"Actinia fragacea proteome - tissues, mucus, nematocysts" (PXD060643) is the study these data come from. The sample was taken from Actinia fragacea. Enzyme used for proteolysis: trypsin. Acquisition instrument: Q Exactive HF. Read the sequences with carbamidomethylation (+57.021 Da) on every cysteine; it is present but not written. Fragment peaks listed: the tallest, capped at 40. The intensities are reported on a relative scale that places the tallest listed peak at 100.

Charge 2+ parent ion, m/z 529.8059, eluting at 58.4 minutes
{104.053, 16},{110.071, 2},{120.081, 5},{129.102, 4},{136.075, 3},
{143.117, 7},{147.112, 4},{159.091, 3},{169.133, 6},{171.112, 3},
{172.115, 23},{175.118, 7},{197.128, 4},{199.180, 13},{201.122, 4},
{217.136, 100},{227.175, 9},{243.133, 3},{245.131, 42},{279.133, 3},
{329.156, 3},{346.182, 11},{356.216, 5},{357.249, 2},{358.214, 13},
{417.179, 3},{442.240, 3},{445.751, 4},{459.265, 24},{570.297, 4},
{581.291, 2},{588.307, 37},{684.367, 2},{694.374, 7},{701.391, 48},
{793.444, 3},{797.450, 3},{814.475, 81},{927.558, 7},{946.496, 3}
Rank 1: MILLELGNR (firm, 99%)
Theoretical neutral mass: 1057.5954 Da | Mass error: +1.7 ppm | Explained intensity: 84% | Cleavages seen: 7 of 8 | From protein: Arp2/3 complex 34 kDa subunit (LOC116308718, A0A6P8J5R1) | Position in protein: 1-9 | Precursor neutral mass: 1057.597 Da | Residues the ladder does not order: G7-N8
Ions assigned: a2 = 217.136 | y7 = 814.475 | y6 = 701.391 | b2 = 245.131 | y5 = 588.307 | y4 = 459.265 | imm M = 104.053 | int IL-CO = 199.180 | b3 = 358.214 | y3 = 346.182 | int IL = 227.175 | y8 = 927.558 | y1 = 175.118 | int LG-CO = 143.117 | int LLE = 356.216 | y5-H2O = 570.297 | y4-NH3 = 442.240 | int LG = 171.112 | y3-NH3 = 329.156 | y7-NH3 = 797.450 | int LE = 243.133 | y6-NH3 = 684.367